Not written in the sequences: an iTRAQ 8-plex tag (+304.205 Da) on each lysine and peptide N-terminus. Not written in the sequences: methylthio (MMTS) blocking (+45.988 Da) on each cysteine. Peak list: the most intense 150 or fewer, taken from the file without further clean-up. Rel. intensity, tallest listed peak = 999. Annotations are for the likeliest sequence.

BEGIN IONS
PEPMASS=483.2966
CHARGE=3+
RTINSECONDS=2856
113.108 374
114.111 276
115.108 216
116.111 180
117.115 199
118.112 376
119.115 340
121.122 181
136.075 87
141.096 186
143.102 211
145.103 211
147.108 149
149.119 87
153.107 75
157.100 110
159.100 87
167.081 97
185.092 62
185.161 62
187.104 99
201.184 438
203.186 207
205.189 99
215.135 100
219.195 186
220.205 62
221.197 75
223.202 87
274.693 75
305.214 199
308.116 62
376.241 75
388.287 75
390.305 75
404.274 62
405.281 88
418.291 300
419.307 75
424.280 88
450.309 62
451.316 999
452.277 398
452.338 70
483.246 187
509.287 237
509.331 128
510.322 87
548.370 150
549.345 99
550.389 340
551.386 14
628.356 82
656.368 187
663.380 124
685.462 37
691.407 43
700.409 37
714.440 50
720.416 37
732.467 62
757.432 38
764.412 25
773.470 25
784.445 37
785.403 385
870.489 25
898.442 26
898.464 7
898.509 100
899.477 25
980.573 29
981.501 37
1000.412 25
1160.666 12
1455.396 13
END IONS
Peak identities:
y(1) +K: 451.316
y(2) +V: 550.389
b(1) +F: 452.277
b(3) +GF: 656.368
b(4) +E: 785.403
b(5) +L: 898.509
a(1): 424.280
reporter: 113.108
reporter: 114.111
reporter: 115.108
reporter: 116.111
reporter: 117.115
reporter: 118.112
reporter: 119.115
reporter: 121.122
Best match: FGFELVK
Probability correct: 95%
Modified residues: only the fixed ones | Calculated mass: 1446.8696 Da | Precursor error: -1.1 ppm | Intensity explained: 45% | Cleavages seen: 5 of 6 | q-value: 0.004 | Protein: RRP12-like protein (RRP12, Q5JTH9) | Species: Homo sapiens | Neutral mass: 1446.868 Da | Stretches of unproven order: G2-F3

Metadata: This sample is of Homo sapiens origin. The study examines how the proteome of the human lung adenocarcinoma cell line Calu-3 changes on SARS-CoV-2 infection. Infection was done with and without calpeptin, a cysteine protease inhibitor that acts on the viral protease Mpro and on host cathepsin L and calpain. Each sample was fractionated, apparently by cation exchange, and the fractions were analysed by LC-MS/MS. Recorded for this sample: strain: Calu-3; material: cells. Digested with trypsin. Mass spectrometer: TripleTOF 5600.